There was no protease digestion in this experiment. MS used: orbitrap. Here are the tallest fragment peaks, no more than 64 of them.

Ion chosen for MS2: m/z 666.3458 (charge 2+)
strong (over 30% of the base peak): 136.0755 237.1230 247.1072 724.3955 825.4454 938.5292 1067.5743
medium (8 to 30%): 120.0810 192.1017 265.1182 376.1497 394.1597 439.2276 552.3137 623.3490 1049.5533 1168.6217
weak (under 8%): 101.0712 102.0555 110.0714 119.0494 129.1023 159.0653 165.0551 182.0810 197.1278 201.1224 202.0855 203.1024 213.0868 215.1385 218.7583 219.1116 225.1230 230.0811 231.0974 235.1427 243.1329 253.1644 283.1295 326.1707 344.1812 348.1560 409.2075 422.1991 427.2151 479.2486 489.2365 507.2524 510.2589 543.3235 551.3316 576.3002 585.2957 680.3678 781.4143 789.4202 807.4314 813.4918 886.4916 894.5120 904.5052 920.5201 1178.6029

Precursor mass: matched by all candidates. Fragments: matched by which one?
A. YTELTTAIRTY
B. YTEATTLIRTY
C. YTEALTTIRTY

Selected: A, YTELTTAIRTY.

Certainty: 0.99
Annotated peaks:
102.0555  Imm-E
136.0755  Imm-Y
182.0810  y1
197.1278  int(LT-H2O)
203.1024  int(TT)
213.0868  int(TE-H2O)
215.1385  int(LT)
225.1230  int(EL-H2O)
231.0974  int(TE)
237.1230  a2
243.1329  int(EL)
247.1072  b2-H2O
265.1182  b2
283.1295  y2
326.1707  int(TEL-H2O)
344.1812  int(TEL)
376.1497  b3-H2O
394.1597  b3
422.1991  y3-NH3
439.2276  y3
489.2365  b4-H2O
552.3137  y4
576.3002  y10-NH3^2+
623.3490  y5
724.3955  y6
807.4314  y7-H2O
825.4454  y7
920.5201  y8-H2O
938.5292  y8
1049.5533  b9
1067.5743  y9
1168.6217  y10